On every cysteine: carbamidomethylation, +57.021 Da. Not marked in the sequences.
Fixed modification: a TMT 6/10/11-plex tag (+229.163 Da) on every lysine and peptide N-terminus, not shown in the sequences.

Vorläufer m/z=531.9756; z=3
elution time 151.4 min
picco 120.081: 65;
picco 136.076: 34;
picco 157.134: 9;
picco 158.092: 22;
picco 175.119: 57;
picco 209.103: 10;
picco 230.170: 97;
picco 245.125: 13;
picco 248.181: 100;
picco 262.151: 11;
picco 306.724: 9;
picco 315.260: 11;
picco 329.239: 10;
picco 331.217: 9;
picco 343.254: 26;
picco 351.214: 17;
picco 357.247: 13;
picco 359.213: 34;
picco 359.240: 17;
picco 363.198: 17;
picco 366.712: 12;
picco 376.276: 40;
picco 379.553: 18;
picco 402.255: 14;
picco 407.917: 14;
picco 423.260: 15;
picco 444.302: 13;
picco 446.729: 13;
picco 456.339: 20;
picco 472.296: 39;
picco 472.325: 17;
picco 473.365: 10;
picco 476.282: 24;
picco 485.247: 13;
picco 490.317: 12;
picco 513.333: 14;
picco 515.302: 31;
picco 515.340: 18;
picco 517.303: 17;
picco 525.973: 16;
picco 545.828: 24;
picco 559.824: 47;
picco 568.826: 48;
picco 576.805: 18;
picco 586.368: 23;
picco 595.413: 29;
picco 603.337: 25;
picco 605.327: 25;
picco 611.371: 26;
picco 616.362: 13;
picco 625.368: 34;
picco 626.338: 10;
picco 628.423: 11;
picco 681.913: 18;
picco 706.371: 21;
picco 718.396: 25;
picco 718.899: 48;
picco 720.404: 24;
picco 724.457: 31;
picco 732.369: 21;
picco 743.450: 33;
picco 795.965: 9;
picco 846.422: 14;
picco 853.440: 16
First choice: ILREFTEITSR
Confidence: confident
Mods: only the fixed ones
Chemical formula: C68[13C]4H121N18[15N]O21
Calculated mass: 1592.9089 Da
Precursor mass error: -2.5 ppm
Intensity explained: 38%
Bond coverage: 10 of 10
From protein: SH3 domain-containing YSC84-like protein 1 (SH3YL1, Q96HL8)
Residues: 19-29
Species: Homo sapiens
Precursor neutral mass: 1592.905 Da
Residues the ladder does not order: none
Ions assigned: y1 175.119, y2 262.151, y3 363.198, y4 476.282, y5 605.327, y6 706.371, y7 853.440, y10++ 626.338, b1 343.254, b2 456.339, b3++ 306.724, b7++ 559.824, b8++ 616.362, y1-NH3 158.092, y2-NH3 245.125, b3-NH3 595.413, b4-NH3 724.457, a1 315.260, precursor-H2O+++ 525.973, immonium F 120.081, cleaved tag 230.170

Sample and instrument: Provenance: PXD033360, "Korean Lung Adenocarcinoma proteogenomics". The sample originates from Homo sapiens. Sample details: material: lung tissue; clinical group: never-smoker lung adenocarcinoma without EGFR or ALK alteration; extract: tryptic peptides, high-pH reversed-phase fraction, global proteome; fraction: 15. Proteins were subjected to digestion with trypsin. The peptide ions were fragmented by HCD; the mass spectrometer was Q Exactive.